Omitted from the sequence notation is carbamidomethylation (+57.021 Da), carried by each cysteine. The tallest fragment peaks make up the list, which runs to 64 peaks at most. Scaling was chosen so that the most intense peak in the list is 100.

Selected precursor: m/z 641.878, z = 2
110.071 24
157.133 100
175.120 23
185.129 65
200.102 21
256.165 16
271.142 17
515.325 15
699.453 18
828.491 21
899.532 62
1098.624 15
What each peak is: 175.12 (y1 +R) | 515.33 (y5) | 699.45 (y7 +AL) | 828.49 (y8 +E) | 899.53 (y9 +A) | 1098.62 (y11 +AQ) | 185.13 (b2 +AI) | 256.17 (b3 +A) | 157.13 (a2) | 200.10 (int AQ) | 271.14 (int AQA)
Candidate: AIAQAEALVLGAR (0.99)
Molecular formula: C56H99N17O17
Calculated monoisotopic mass: 1281.7405 Da
Intensity explained: 94%
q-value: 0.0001
Residues whose order the peaks leave open: A1-I2, A7-L8, V9-A12

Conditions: The material is from Microbacterium sp. LEw-1055. Sample details: strain: Viu22. Cleavage enzyme: trypsin. Spectra from Q Exactive HF.